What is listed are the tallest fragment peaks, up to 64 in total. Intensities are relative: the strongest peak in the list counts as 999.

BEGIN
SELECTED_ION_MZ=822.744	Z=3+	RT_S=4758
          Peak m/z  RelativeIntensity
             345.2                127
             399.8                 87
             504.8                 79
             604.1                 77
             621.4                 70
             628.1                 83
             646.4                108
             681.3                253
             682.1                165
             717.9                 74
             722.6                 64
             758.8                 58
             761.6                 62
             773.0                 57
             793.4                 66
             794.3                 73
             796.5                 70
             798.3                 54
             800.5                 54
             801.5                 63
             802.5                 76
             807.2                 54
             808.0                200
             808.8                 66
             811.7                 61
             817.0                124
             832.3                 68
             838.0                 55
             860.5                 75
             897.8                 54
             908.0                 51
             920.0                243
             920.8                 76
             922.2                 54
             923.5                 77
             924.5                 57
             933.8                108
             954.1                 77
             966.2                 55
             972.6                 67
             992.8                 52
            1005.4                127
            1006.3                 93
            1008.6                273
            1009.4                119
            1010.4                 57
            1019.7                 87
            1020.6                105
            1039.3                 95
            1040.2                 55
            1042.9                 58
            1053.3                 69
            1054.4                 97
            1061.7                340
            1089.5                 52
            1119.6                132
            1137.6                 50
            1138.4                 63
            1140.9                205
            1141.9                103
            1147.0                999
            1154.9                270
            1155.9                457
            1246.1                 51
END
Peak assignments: none made
Best match: no peptide assigned
Measured neutral mass: 2465.210 Da

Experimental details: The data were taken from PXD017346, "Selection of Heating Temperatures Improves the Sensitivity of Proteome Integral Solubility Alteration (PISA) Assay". The sample derives from Homo sapiens. Recorded for this sample: material: cell line lysate. Enzyme: trypsin. Instrument: Orbitrap Fusion, CID. Fragment tolerance: 0.5 m/z.